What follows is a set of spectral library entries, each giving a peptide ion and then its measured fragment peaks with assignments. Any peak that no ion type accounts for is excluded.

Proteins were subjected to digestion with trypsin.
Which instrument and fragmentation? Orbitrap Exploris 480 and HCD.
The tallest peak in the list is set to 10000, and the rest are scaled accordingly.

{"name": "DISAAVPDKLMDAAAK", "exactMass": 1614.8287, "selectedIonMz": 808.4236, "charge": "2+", "peak_mz": [129.103, 130.087, 143.119, 147.114, 159.077, 171.114, 197.129, 201.124, 218.150, 229.119, 230.115, 289.190, 298.142, 316.152, 329.185, 341.184, 360.226, 369.180, 387.189, 430.231, 440.214, 458.227, 475.256, 529.303, 530.282, 539.288, 557.297, 579.814, 606.297, 615.329, 650.855, 694.368, 700.341, 719.380, 847.476, 1041.556, 1059.556, 1158.629, 1229.666, 1256.631, 1387.752], "abundance": [1228, 362, 212, 673, 217, 229, 187, 1869, 592, 1096, 822, 241, 591, 630, 291, 376, 685, 1481, 1104, 575, 527, 3835, 368, 346, 1077, 230, 647, 331, 324, 204, 500, 1429, 600, 377, 673, 327, 10000, 1361, 969, 271, 750], "ann": ["y1-H2O", "y1-NH3", "internal-AV-CO", "y1", "internal-SA", "internal-AV", "internal-VP", "a2", "y2", "b2", "internal-SAA", "y3", "b3-H2O", "b3", "internal-SAAV", "internal-PDK", "y4", "b4-H2O", "b4", "a5", "b5-H2O", "b5", "y5", "a6", "y10++", "b6-H2O", "b6", "y11++", "y6", "y12++", "y13++", "y14++", "internal-PDKLMD", "y7", "y8", "y10-H2O", "y10", "y11", "y12", "b12", "y14"]}
Probability correct: 99%